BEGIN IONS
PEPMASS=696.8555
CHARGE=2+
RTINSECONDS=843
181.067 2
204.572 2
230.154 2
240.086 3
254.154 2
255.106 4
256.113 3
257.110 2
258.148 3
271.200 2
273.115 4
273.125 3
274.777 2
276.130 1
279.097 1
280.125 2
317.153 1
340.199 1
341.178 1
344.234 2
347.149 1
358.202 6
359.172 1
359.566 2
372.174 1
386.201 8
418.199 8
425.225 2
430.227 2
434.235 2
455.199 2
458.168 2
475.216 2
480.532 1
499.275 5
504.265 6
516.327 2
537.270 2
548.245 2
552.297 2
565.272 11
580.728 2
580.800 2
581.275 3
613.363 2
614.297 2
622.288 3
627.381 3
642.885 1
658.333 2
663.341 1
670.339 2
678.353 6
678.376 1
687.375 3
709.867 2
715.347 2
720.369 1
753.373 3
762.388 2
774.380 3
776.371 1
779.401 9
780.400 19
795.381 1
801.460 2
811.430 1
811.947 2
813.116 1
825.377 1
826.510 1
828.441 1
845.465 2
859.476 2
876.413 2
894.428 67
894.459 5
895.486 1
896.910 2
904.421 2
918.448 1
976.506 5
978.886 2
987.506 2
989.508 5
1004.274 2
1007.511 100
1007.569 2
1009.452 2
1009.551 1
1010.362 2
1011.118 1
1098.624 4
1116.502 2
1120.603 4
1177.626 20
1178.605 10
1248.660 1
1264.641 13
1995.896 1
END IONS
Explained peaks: y3 (418.199); y4 (565.272); y5 (678.353); y6 (779.401); y7 (894.428); y8 (1007.511); y8 2+ (504.265); y9 (1120.603); y10 (1177.626); y11 (1264.641); b3 (273.115); b4 (386.201); b8 (828.441); y4-NH3 (548.245); y6-NH3 (762.388); y7-H2O (876.413); y8-H2O (989.508); y9-NH3 2+ (552.297); y10-NH3 2+ (580.800); b3-H2O (255.106); internal-FQ (276.130)
Candidate sequences:
* (+57.02)-ASGIIDTLFQDR (very likely, 85%)
Mass error: -5.8 ppm
Matched intensity: 60%
Bond coverage: 9 of 11
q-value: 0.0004
Species: Mus musculus
Stretches of unproven order: Q10-R12

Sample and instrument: Material from Mus musculus was analysed. Experimental condition: material: sperm; genotype: wild type; extract: urea lysate, trypsin digest. Protease used: trypsin. Mass spectrometer used: timsTOF Pro.